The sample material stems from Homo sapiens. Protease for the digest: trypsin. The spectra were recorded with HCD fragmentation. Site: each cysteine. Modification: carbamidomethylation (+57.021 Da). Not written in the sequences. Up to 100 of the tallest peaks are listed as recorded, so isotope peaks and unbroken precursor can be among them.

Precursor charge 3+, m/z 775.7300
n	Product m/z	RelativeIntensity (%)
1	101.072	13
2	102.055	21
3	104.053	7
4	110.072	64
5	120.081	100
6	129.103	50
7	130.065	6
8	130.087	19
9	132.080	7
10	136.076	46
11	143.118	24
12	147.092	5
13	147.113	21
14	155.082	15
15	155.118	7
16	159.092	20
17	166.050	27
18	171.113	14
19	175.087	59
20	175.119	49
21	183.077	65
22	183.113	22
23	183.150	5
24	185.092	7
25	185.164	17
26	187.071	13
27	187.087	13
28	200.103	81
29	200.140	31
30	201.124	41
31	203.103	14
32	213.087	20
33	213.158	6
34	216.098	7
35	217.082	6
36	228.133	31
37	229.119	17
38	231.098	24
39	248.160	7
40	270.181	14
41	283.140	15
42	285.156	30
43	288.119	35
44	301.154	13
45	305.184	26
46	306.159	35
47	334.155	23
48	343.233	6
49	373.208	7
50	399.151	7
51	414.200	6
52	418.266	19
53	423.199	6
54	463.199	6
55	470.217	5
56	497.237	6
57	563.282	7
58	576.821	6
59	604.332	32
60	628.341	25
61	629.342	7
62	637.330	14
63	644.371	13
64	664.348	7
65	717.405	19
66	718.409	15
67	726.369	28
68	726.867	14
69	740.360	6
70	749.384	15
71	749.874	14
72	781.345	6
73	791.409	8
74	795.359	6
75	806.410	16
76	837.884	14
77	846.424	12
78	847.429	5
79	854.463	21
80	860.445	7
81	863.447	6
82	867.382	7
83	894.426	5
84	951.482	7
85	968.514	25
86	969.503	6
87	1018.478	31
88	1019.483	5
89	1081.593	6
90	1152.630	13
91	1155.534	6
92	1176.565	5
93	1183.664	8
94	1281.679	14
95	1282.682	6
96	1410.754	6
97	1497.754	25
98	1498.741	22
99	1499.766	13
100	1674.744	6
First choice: AQTEGINISEEALNHLGEIGTK isolated at M+1
How sure: probable
Not ruled out: nothing close
Formula: C98H162N28O37 | Explained intensity: 41% | Observed mass: 2324.168 Da (M+1 peak) | Order not shown by the fragments: A1-Q2, E4-I8, S9-E10, G17-E18
Fragment annotation: 200.103 (b2) | 183.077 (b2-NH3) | 110.072 (Imm-H) | 129.103 (y1-H2O) | 201.124 (y4-NH3 2+) | 288.119 (TEG internal) | 604.332 (y6) | 285.156 (GIN internal) | 305.184 (y3) | 968.514 (y9) | 1497.754 (y14) | 102.055 (Imm-E) | 147.113 (y1) | 854.463 (y8) | 717.405 (y7) | 418.266 (y4) | 130.087 (y1-NH3) | 749.384 (y14 2+) | 283.140 (b3-H2O) | 718.409 (y7 M+1) | 1281.679 (y12) | 1152.630 (y11) | 301.154 (b3) | 101.072 (Imm-Q) | 951.482 (y9-NH3) | 248.160 (y2) | 1081.593 (y10) | 576.821 (y11 2+) | 1155.534 (b11-NH3) | 414.200 (EGIN internal) | 1282.682 (y12 M+1)